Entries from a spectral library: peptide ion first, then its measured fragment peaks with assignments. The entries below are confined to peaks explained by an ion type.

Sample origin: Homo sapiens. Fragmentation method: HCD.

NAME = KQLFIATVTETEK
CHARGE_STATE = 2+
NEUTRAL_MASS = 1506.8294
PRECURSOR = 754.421
120.08 <41> <immonium F>
129.10 <100> <y1-H2O>
130.09 <11> <y1-NH3>
147.11 <25> <y1>
231.10 <8> <internal TE>
233.16 <23> <internal LF-CO>
239.15 <40> <b2-H2O>
240.13 <42> <b2-NH3>
242.15 <10> <internal QL>
257.16 <10> <b2>
261.16 <9> <internal LF>
352.23 <20> <b3-H2O>
353.22 <8> <b3-NH3>
370.24 <20> <b3>
377.20 <36> <y3>
389.22 <26> <internal QLF>
506.25 <8> <y4>
517.32 <9> <b4>
607.28 <38> <y5>
630.40 <11> <b5>
706.36 <19> <y6>
807.41 <40> <y7>
860.43 <9> <y8-H2O>
878.44 <82> <y8>
991.53 <59> <y9>
1138.60 <60> <y10>
1233.66 <11> <y11-H2O>
1251.68 <59> <y11>
1362.73 <25> <y12-NH3>
$$$$
Confidence in the match: 99%

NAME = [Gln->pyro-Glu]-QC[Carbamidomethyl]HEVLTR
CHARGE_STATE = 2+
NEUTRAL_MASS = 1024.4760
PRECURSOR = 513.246
72.08 <34> <immonium V>
84.04 <11> <a1>
86.10 <29> <immonium L/I>
101.07 <11> <immonium Q>
110.07 <100> <immonium H>
158.09 <8> <y1-NH3>
175.12 <44> <y1>
244.07 <12> <a2>
259.14 <11> <y2-NH3>
267.11 <11> <internal HE>
272.07 <7> <b2>
276.17 <27> <y2>
377.71 <77> <y6++>
381.13 <22> <a3>
389.25 <58> <y3>
409.13 <52> <b3>
488.32 <72> <y4>
504.24 <23> <parent-H2O++>
510.18 <20> <a4>
538.17 <61> <b4>
599.35 <8> <y5-H2O>
617.36 <90> <y5>
637.24 <32> <b5>
754.42 <24> <y6>
$$$$
Confidence in the match: 99%

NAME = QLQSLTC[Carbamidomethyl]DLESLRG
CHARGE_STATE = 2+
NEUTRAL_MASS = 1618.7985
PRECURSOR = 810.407
198.09 <10> <internal QS-H2O>
214.16 <52> <a2>
216.10 <9> <internal QS>
224.14 <29> <b2-H2O>
225.12 <16> <b2-NH3>
242.15 <26> <b2>
352.20 <17> <b3-H2O>
353.18 <31> <b3-NH3>
370.21 <17> <b3>
432.26 <34> <y4>
439.23 <9> <b4-H2O>
440.21 <12> <b4-NH3>
561.30 <19> <y5>
674.38 <47> <y6>
680.83 <10> <y12-H2O++>
789.41 <26> <y7>
801.40 <26> <parent-H2O++>
949.44 <45> <y8>
1050.49 <100> <y9>
1163.57 <38> <y10>
1232.59 <11> <y11-H2O>
1250.61 <92> <y11>
1360.65 <9> <y12-H2O>
1361.64 <18> <y12-NH3>
1378.67 <54> <y12>
$$$$
Confidence in the match: 99%

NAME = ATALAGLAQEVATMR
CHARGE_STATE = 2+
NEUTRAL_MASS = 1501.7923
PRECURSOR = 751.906
155.08 <15> <b2-H2O>
157.13 <4> <internal AL-CO>
173.09 <6> <b2>
175.12 <9> <y1>
185.13 <9> <internal AL>
226.12 <53> <b3-H2O>
242.15 <6> <internal LAG>
244.13 <19> <b3>
286.18 <4> <internal TAL>
306.16 <5> <y2>
313.19 <7> <internal LAQ>
329.22 <13> <a4>
339.20 <11> <b4-H2O>
357.22 <16> <b4>
400.26 <5> <a5>
407.21 <11> <y3>
410.24 <6> <b5-H2O>
428.25 <6> <b5>
467.26 <10> <b6-H2O>
478.25 <17> <y4>
485.27 <7> <b6>
577.32 <15> <y5>
580.35 <7> <b7-H2O>
598.36 <5> <b7>
706.36 <16> <y6>
834.42 <35> <y7>
905.46 <71> <y8>
1018.54 <20> <y9>
1075.56 <100> <y10>
1146.60 <66> <y11>
1259.69 <8> <y12>
$$$$
Confidence in the match: 99%

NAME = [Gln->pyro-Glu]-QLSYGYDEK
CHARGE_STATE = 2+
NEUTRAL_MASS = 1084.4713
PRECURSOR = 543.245
102.06 <8> <immonium E>
129.10 <20> <y1-H2O>
130.09 <9> <y1-NH3>
136.08 <100> <immonium Y>
147.11 <17> <y1>
193.10 <11> <internal YG-CO>
197.13 <25> <a2>
201.12 <6> <internal LS>
217.08 <4> <internal DE-CO>
221.09 <9> <internal YG>
223.11 <46> <internal SY-CO>
225.12 <10> <b2>
245.08 <10> <internal DE>
251.10 <6> <internal SY>
258.14 <28> <y2-H2O>
276.15 <27> <y2>
279.10 <4> <internal YD>
294.14 <3> <b3-H2O>
308.12 <3> <internal SYG>
312.15 <8> <b3>
336.12 <15> <internal GYD>
391.18 <19> <y3>
554.24 <11> <y4>
593.25 <3> <y5-H2O>
611.27 <52> <y5>
774.33 <11> <y6>
861.36 <6> <y7>
$$$$
Confidence in the match: 99%

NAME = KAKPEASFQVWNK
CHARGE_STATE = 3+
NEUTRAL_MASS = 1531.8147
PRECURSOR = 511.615
120.08 <66> <immonium F>
129.10 <100> <y1-H2O>
130.09 <17> <y1-NH3>
147.11 <32> <y1>
159.09 <44> <immonium W>
183.11 <15> <b2-NH3>
200.14 <20> <b2>
207.11 <23> <internal SF-CO>
227.10 <16> <internal PE>
235.11 <12> <internal SF>
244.13 <16> <y2-NH3>
261.16 <66> <y2>
276.14 <18> <internal FQ>
298.14 <21> <internal PEA>
301.13 <14> <internal WN>
385.17 <14> <internal PEAS>
447.24 <80> <y3>
485.76 <16> <b9-NH3++>
494.27 <18> <b9++>
505.94 <25> <parent-NH3+++>
543.80 <13> <b10++>
546.31 <69> <y4>
603.30 <23> <y10++>
657.34 <48> <y5-NH3>
674.36 <54> <y5>
712.40 <25> <b7>
821.43 <31> <y6>
859.47 <13> <b8>
908.47 <21> <y7>
987.53 <18> <b9>
$$$$
Confidence in the match: 99%